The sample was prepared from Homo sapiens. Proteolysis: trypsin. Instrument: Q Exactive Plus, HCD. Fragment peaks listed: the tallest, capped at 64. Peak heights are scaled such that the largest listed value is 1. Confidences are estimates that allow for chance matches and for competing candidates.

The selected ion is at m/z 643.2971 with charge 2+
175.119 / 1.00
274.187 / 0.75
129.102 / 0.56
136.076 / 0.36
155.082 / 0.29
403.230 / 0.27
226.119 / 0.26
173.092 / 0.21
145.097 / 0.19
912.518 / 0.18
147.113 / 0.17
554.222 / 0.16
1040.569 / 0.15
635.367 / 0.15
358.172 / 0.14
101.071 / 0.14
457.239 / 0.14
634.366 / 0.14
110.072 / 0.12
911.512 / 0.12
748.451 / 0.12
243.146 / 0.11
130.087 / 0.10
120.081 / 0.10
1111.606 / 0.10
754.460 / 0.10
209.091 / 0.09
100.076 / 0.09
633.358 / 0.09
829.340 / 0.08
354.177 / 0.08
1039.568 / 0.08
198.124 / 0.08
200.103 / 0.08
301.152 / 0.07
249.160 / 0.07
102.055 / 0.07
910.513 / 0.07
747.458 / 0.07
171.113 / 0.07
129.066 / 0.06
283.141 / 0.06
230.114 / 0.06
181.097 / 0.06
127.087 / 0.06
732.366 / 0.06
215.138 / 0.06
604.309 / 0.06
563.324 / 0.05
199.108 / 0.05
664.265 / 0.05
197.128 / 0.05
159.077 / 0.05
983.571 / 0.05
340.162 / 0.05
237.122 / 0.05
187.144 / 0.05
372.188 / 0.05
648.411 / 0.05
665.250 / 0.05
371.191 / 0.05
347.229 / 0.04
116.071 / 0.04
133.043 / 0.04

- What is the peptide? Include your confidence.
  NKDVFQC[+47.9847]EVR
Conf.: 90%
Lower-ranked matches: none

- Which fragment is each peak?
  101.071 (immonium Q), 102.055 (immonium E), 120.081 (immonium F), 175.119 (y1), 226.119 (b2-NH3), 243.146 (b2), 274.187 (y2), 340.162 (b3-H2O), 358.172 (b3), 403.230 (y3), 457.239 (b4), 554.222 (y4), 604.309 (b5), 665.250 (y5-NH3), 732.366 (b6)

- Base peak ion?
  The peak at m/z 175.119 is y1: the last residue (R), charge 1+.